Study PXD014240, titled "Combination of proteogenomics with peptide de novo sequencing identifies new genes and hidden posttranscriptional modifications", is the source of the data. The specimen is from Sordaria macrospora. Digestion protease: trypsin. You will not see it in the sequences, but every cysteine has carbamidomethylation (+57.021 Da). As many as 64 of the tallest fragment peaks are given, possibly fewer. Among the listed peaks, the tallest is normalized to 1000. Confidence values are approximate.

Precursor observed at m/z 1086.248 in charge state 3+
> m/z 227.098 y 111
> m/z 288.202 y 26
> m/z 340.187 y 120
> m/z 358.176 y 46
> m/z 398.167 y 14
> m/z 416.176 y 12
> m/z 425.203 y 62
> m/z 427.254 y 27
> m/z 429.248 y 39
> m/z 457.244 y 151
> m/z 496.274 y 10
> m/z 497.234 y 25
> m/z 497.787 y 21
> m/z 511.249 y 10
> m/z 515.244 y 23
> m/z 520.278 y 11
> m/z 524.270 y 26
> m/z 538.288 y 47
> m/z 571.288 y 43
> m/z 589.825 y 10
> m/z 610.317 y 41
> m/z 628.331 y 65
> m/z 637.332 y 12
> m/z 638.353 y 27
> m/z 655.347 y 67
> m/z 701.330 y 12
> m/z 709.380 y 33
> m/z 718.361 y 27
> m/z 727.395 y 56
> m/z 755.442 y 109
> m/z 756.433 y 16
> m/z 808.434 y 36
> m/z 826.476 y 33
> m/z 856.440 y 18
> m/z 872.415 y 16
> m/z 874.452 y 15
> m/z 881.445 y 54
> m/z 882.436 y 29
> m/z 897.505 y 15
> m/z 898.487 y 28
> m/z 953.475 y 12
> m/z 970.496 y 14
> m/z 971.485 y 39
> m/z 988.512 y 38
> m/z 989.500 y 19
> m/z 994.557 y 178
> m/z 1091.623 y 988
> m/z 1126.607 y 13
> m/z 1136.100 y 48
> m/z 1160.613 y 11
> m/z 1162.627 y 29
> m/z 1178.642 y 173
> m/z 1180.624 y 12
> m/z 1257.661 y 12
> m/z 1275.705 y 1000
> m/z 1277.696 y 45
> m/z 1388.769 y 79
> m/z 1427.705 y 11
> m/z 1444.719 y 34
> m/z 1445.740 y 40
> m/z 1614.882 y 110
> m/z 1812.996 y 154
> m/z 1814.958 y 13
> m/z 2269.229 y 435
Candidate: GGSVDVLVFNPPYVPTPELPSPPAAPLQELR [99%]
Modified residues: none; Calculated mass: 3255.7180 Da; Share of listed intensity explained: 87%; Bond coverage: 17 of 30; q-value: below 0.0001; Protein match: Uncharacterized protein (SMACR_00434, A0A8S8ZMK9); Protein positions: 112-142; Observed mass: 3255.722 Da; Order not shown by the fragments: G1-D5, P11-V14, P15-T16, P17-E18, P26-E29, L30-R31
Ions assigned: [(288.20, "y2"), (340.19, "int(PEL)"), (358.18, "int(PPY)"), (398.17, "b5-H2O"), (416.18, "b5"), (425.20, "int(PTPE)"), (427.25, "int(VDVL)"), (457.24, "int(PPYV)"), (497.23, "b6-H2O"), (497.79, "y9^2"), (515.24, "b6"), (524.27, "int(PELPS)"), (538.29, "int(PTPEL)"), (589.83, "y11^2"), (610.32, "b7-H2O"), (628.33, "b7"), (638.35, "y12^2"), (655.35, "int(PPYVPT)"), (709.38, "b8-H2O"), (727.40, "b8"), (755.44, "y6"), (826.48, "y7"), (856.44, "b9-H2O"), (874.45, "b9"), (897.51, "y8"), (898.49, "y17-NH3^2"), (970.50, "b10-H2O"), (971.49, "b10-NH3"), (988.51, "b10"), (994.56, "y9"), (1091.62, "y10"), (1126.61, "y21-NH3^2"), (1178.64, "y11"), (1275.71, "y12"), (1388.77, "y13"), (1427.71, "b14-NH3"), (1444.72, "b14"), (1614.88, "y15"), (1813.00, "y17"), (2269.23, "y21")]